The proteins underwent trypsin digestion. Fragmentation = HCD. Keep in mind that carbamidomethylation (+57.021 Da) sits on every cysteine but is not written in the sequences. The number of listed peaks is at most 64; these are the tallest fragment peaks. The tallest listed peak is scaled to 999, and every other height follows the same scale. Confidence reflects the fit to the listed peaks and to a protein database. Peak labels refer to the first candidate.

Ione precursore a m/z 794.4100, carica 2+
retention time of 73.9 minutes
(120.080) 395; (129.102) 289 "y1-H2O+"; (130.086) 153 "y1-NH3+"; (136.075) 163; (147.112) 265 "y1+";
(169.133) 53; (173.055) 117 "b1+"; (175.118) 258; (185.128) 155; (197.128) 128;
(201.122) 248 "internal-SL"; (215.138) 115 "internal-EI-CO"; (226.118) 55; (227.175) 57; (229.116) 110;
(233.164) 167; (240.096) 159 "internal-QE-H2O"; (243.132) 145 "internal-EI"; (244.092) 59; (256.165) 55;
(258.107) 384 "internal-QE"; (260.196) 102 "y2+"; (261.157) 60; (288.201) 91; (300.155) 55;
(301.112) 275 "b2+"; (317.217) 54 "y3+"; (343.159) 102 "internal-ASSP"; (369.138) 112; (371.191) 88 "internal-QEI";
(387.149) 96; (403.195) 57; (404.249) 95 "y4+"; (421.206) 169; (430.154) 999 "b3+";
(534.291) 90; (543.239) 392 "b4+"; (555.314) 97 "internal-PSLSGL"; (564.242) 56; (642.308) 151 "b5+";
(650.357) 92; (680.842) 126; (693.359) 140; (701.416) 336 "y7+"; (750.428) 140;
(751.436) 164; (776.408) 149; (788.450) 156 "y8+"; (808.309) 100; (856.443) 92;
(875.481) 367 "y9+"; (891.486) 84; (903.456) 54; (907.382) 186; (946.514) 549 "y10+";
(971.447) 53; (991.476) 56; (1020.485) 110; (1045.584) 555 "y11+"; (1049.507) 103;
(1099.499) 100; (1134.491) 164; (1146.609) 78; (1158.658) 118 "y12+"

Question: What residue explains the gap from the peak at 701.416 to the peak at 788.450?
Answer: The step is 87.034; serine (S) has residue mass 87.032 and matches it.

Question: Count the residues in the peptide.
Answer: Its length is 15 residues.

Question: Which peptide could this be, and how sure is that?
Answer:
- [+43.0058]-EQEIVASSPSLSGLK [near certain]

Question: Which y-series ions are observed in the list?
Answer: y1, y2, y3, y4, y7, y8, y9, y10, y11 and y12.

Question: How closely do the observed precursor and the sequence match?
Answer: Theoretical m/z 794.4149; mass error -6.1 ppm.

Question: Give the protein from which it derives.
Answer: DNA primase large subunit (PRIM2, P49643), residues 163 to 177.